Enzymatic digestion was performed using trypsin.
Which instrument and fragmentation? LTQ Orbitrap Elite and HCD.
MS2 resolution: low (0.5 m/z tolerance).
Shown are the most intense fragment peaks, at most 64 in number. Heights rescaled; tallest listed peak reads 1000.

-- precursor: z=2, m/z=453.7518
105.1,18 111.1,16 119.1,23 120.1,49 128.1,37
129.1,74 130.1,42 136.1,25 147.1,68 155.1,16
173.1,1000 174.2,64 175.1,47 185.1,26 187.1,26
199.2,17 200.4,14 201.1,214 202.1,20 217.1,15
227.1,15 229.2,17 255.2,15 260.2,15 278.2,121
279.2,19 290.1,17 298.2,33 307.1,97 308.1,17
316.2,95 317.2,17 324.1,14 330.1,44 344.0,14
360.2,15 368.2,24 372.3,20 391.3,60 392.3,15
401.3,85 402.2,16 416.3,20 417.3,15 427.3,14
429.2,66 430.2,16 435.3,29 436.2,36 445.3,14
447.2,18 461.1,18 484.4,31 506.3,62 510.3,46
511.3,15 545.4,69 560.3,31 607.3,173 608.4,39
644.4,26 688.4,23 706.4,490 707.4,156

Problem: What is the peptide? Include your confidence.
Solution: {"SIVTDIMK": "99%"}

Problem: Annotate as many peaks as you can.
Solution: 129.1: y1-H2O, 147.1: y1, 173.1: a2, 201.1: b2, 278.2: y2, 391.3: y3, 392.3: y3 iso1, 401.3: b4, 402.2: b4 iso1, 506.3: y4, 607.3: y5, 608.4: y5 iso1, 688.4: y6-H2O, 706.4: y6, 707.4: y6 iso1

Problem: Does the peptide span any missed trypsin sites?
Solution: None.